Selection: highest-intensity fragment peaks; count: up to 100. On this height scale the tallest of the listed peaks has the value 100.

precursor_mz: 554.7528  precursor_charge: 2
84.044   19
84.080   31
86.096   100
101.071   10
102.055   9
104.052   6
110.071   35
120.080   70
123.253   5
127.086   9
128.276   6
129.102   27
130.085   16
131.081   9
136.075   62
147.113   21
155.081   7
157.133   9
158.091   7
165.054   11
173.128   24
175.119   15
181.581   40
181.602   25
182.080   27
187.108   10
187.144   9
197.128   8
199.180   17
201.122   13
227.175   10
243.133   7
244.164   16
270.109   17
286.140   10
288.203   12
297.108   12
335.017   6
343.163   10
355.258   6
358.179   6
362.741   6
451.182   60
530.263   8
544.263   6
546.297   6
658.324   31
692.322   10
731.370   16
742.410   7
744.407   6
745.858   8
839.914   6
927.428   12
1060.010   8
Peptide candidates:
- ILGDMQPGDY, probability 99%
Mass error: +0.3 ppm | Bond coverage: 5 of 9 | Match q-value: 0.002 | Protein: Inter-alpha-trypsin inhibitor heavy chain H1 (ITIH1, P19827) | Location: 318-327 | Neutral mass: 1107.491 Da | Residues whose order the peaks leave open: G3-M5, P7-G8
Ions assigned:
ion	m/z
y1	182.080
y2	297.108
y4	451.182
b2	227.175
b5	530.263
b6	658.324
b9	927.428
a2	199.180
PGD internal	270.109
LGD internal	286.140
imm Q-17	84.044
imm L/I	86.096
imm Q	101.071
imm M	104.052
imm Y	136.075

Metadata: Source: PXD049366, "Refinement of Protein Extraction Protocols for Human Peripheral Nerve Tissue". Species of origin: Homo sapiens. Conditions of this sample: material: sural nerve tissue, fresh frozen; extract: RIPA buffer then 8 M urea, Bullet Blender; dose: 10000 µg tissue. enzyme=trypsin. How were the spectra acquired? On Orbitrap Eclipse, using HCD.